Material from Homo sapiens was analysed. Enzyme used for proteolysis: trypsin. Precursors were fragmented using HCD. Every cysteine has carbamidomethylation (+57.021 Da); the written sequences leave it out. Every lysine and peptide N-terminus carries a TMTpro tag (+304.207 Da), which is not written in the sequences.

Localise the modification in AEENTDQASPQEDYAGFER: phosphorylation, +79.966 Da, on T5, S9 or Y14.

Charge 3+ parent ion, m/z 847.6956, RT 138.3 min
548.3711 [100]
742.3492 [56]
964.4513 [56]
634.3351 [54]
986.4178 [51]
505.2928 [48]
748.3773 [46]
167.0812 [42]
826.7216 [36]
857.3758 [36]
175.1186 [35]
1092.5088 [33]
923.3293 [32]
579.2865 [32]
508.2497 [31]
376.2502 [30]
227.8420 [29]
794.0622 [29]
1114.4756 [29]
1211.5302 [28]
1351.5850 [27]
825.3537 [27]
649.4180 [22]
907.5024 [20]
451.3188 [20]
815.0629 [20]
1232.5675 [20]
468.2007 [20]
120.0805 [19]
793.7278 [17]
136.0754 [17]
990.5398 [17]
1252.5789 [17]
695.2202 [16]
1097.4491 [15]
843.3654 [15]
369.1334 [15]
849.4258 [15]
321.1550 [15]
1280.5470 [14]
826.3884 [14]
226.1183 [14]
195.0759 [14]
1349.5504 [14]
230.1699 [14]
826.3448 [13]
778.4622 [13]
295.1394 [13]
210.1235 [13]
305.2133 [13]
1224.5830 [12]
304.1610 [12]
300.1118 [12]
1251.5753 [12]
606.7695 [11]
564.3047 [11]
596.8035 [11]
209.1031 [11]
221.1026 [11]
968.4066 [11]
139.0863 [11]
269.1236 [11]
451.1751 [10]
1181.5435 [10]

The evidence from b5 at 849.4258, b6 at 964.4513 and b7 at 1092.5088 fits S9 and not T5. The ions y6 at 742.3492, y7 at 857.3758 and y8 at 986.4178 fit S9 and not Y14. Assigned site S9: AEENTDQAS[Phospho]PQEDYAGFER.

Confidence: near certain
Matched peaks:
- 175.1186: y1
- 304.1610: y2
- 226.1183: y3^2
- 508.2497: y4
- 579.2865: y5
- 742.3492: y6
- 857.3758: y7
- 986.4178: y8
- 1114.4756: y9
- 1211.5302: y10
- 376.2502: b1
- 505.2928: b2
- 634.3351: b3
- 748.3773: b4
- 849.4258: b5
- 964.4513: b6
- 1092.5088: b7
- 968.4066: y8-H2O
- 1097.4491: y9-NH3
- 1280.5470: y11-H3PO4
- 1351.5850: y12-H3PO4
- 1232.5675: b9-H3PO4
- 120.0805: imm F
- 136.0754: imm Y
- 305.2133: whole tag